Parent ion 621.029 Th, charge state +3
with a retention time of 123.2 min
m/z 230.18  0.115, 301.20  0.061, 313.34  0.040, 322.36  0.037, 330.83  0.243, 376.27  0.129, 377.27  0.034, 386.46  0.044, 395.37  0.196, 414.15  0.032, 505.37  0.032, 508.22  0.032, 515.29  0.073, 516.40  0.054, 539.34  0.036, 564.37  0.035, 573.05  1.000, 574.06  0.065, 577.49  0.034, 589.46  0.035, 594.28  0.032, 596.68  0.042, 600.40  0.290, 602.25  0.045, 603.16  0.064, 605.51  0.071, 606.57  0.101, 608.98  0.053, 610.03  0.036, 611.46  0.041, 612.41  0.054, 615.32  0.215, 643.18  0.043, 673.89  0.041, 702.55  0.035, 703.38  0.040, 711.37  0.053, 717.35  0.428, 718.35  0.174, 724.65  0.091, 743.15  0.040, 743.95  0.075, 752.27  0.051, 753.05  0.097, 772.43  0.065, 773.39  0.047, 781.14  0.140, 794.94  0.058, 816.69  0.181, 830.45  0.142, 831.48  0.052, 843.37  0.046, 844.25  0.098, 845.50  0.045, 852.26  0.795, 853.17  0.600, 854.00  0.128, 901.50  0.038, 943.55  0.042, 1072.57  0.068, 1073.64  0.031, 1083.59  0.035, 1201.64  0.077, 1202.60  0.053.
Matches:
* (+229.16)-ALTSDILEEQRK(+229.16) (confidence 99%)
PTMs: a TMT 6/10/11-plex tag on the N-terminus and a TMT 6/10/11-plex tag on K12
Explained intensity: 45%
Backbone bonds with an ion: 10 of 11
Residues whose order the peaks leave open: Q10-R11
Peak identities: 301.20 = b1, 330.83 = y3 2+, 376.27 = y1, 377.27 = y1 isotope, 395.37 = y4 2+, 573.05 = y7 2+, 602.25 = b4, 615.32 = precursor-H2O 3+, 673.89 = y9 2+, 717.35 = b5, 718.35 = b5 isotope, 724.65 = y10 2+, 781.14 = y11 2+, 830.45 = b6, 831.48 = b6 isotope, 901.50 = y5-NH3, 943.55 = b7, 1072.57 = b8, 1073.64 = b8 isotope, 1201.64 = b9, 1202.60 = b9 isotope

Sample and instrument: Sample from Rattus norvegicus. Sample details: strain: Han Wistar (RjHan:WI); time: 12 weeks on diet; diet: CDAA and CSAA animals mixed in one TMT plex. Protein digestion was performed with trypsin. These are CID spectra acquired on Orbitrap Fusion Lumos. Low-resolution MS/MS; allow 0.5 m/z on fragment masses.